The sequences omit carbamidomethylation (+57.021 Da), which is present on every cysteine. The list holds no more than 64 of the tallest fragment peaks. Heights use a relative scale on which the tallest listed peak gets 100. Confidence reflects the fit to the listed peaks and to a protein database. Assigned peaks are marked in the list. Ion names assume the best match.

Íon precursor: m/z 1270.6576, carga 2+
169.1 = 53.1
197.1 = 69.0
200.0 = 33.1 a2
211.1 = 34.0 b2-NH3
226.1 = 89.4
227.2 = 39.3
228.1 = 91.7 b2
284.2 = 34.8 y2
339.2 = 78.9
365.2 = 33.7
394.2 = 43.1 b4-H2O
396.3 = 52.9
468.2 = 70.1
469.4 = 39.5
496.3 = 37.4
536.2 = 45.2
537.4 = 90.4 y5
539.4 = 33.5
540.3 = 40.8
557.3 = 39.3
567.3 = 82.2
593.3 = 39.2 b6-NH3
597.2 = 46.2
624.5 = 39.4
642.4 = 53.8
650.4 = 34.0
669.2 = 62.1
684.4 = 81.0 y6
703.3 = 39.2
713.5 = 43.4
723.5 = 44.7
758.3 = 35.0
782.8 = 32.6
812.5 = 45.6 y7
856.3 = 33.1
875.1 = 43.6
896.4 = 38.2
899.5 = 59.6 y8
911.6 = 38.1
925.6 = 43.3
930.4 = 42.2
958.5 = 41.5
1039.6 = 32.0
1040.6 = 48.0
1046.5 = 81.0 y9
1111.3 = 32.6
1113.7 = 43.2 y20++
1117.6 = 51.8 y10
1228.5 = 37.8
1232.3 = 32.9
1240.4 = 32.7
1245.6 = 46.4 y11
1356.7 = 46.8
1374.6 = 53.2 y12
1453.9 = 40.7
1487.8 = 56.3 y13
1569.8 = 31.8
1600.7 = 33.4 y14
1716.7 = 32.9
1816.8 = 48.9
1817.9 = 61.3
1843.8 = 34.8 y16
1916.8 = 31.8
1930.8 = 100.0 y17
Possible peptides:
#1 NLSPVVSNELLEQAFSQFGPVEK(+8.01) [99%]
Mods: a heavy SILAC label on K23
Theoretical neutral mass: 2539.3050 Da
Bonds covered: 15 of 22
Taxon: Homo sapiens
Neutral mass: 2539.301 Da
Residues the ladder does not order: N1-L2, P4-V6, N8-E9, G19-V21, E22-K23

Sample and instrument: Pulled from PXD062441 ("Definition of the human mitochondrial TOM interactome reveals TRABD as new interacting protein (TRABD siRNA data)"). This one is from Homo sapiens. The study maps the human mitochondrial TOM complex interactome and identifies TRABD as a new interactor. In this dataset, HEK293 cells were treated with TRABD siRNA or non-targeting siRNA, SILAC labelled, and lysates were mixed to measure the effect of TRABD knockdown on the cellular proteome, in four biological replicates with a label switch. Sample details: strain: HEK293 Flp-In T-REx; material: whole cell lysate; medium: SILAC DMEM high glucose with 10% dialyzed FBS; time: 72 h after siRNA transfection; silac mix: TRABD siRNA versus non-targeting siRNA. Digestion of the proteins employed trypsin. The measurements used Orbitrap Ascend as the mass spectrometer and HCD for fragmentation. Fragment masses are of low resolution, good to about 0.5 m/z.